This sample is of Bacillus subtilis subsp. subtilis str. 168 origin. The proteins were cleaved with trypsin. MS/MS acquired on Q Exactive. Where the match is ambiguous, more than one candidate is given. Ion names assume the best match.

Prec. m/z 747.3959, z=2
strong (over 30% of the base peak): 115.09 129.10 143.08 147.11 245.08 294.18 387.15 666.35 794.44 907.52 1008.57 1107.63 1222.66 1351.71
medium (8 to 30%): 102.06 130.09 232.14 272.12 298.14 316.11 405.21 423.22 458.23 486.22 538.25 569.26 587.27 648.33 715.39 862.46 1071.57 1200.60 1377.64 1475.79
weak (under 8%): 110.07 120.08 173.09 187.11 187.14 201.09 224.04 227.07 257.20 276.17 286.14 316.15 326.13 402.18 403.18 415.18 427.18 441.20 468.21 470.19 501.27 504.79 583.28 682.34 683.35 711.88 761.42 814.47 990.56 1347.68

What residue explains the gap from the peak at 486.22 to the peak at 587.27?
Between the peaks lies a gap of 101.05, matching threonine (T), for which the residue mass is 101.05.

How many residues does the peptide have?
Residues: 13.

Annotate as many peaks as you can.
* 102.06 = imm E
* 115.09 = a2
* 120.08 = imm F
* 129.10 = y1-H2O
* 130.09 = y1-NH3
* 143.08 = b2
* 147.11 = y1
* 173.09 = internal-AE-CO
* 201.09 = internal-AE
* 227.07 = internal-ED-H2O
* 245.08 = internal-ED
* 257.20 = internal-KK
* 272.12 = b3
* 276.17 = y2-H2O
* 294.18 = y2
* 298.14 = internal-DVT-H2O
* 316.11 = internal-AED
* 316.15 = internal-DVT
* 387.15 = b4
* 405.21 = y3-H2O
* 415.18 = internal-AEDV
* 423.22 = y3
* 458.23 = a5
* 468.21 = b5-H2O
* 486.22 = b5
* 501.27 = internal-KKDE
* 504.79 = y8++
* 538.25 = y4
* 569.26 = b6-H2O
* 587.27 = b6
* 648.33 = y5-H2O
* 666.35 = y5
* 682.34 = b7-H2O
* 711.88 = y12++
* 794.44 = y6
* 907.52 = y7
* 990.56 = y8-H2O
* 1008.57 = y8
* 1071.57 = b10
* 1107.63 = y9
* 1200.60 = b11
* 1222.66 = y10
* 1347.68 = b12
* 1351.71 = y11

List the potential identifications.
* AAEDVTIKKDEFK (secure)

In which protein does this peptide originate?
Deoxyuridine 5'-triphosphate nucleotidohydrolase YncF (yncF, O31801), residues 30 to 42.

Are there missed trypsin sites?
2 missed: after K8 and K9.

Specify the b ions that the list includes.
b2, b3, b4, b5, b6, b10, b11 and b12.